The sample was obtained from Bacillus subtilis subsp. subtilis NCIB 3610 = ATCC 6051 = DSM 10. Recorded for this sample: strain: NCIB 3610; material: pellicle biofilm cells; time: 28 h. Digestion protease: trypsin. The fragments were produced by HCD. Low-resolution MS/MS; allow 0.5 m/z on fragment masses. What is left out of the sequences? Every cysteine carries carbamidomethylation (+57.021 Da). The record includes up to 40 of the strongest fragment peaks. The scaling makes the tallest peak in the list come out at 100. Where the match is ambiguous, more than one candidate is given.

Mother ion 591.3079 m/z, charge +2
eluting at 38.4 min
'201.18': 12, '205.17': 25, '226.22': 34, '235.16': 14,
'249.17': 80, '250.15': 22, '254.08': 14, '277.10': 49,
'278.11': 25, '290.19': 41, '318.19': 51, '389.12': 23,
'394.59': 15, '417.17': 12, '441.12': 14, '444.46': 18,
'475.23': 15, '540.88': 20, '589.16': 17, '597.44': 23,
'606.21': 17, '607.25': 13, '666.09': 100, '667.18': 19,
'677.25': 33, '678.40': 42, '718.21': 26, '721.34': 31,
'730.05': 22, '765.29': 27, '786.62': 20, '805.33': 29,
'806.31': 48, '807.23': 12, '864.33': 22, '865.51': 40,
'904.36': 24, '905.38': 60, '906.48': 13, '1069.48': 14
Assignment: M[+15.9949]GLVVPQYMK - near certain
Mods: oxidation on M1 | Monoisotopic mass: 1180.5984 Da | Mass error: +2.4 ppm | Share of listed intensity explained: 32% | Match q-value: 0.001 | Precursor neutral mass: 1180.601 Da | Order taken from the database: M1-G2, P6-Q7, M9-K10
Fragment assignments: 205.17: b(2) | 290.19: a(3) | 318.19: b(3) | 389.12: a(4) | 417.17: b(4) | 441.12: y(3) | 666.09: y(5) | 667.18: y(5) isotope | 765.29: y(6) | 864.33: y(7) | 904.36: b(8)